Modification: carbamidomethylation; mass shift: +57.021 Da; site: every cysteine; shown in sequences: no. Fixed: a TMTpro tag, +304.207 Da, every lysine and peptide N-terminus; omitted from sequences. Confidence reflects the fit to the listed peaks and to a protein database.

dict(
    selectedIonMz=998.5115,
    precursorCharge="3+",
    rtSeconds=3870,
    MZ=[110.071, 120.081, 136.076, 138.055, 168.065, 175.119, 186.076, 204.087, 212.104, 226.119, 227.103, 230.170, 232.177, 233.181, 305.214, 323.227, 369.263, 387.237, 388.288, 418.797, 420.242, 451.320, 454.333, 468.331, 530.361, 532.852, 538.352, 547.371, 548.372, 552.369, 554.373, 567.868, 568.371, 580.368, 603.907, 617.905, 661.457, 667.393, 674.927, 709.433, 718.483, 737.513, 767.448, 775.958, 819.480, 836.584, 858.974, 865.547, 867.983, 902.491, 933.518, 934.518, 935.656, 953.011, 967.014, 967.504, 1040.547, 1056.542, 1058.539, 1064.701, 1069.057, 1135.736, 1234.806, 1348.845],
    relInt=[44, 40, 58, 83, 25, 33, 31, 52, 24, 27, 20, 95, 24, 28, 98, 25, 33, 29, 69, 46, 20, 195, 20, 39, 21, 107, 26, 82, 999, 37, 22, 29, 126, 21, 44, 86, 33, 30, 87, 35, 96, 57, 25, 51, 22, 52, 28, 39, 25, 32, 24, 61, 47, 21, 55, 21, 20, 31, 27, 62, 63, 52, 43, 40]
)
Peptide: KVVEAVNSDS[+79.9663]DS[+79.9663]EFGIPK, fair; or KVVEAVNS[+79.9663]DSDS[+79.9663]EFGIPK, speculative
These differ only in where the modification sits.
Protein: DNA topoisomerase 2-beta (TOP2B, Q02880)
Species: Homo sapiens
Measured neutral mass: 2992.513 Da
Fragment matches (best match): 120.081 F immonium | 305.214 whole tag | 369.263 b1++ | 418.797 b2++ | 451.320 y1 | 468.331 b3++ | 530.361 y2-H2O | 532.852 b4++ | 548.372 y2 | 568.371 b5++ | 617.905 b6++ | 661.457 y3 | 674.927 b7++ | 709.433 b8-H2O++ | 718.483 y4 | 737.513 b1 | 767.448 b9-NH3++ | 775.958 b9++ | 836.584 b2 | 865.547 y5 | 867.983 b11-H3PO4++ | 935.656 b3 | 1064.701 b4 | 1135.736 b5 | 1234.806 b6 | 1348.845 b7

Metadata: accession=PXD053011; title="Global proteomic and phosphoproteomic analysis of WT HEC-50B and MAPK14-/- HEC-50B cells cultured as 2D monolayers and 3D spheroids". In terms of species, the sample is from Homo sapiens. CSK lysis, reduction/alkylation, LysC/trypsin digestion, TMTpro 16plex labelling, pooling, high pH reversed-phase fractionation, Fe-NTA phosphopeptide enrichment; nanoLC on Aurora C18, 100 min gradient, Orbitrap Exploris 480 turboTMTpro, HCD. Sample conditions: strain: HEC-50B; material: cells; time: 12 days culture; extract: phosphopeptides (Fe-NTA enrichment); mixed conditions: wild type and MAPK14 knockout, 2D monolayer and 3D spheroid; fraction: 1. The digesting enzyme was trypsin. Acquisition details: instrument Orbitrap Exploris 480, fragmentation HCD.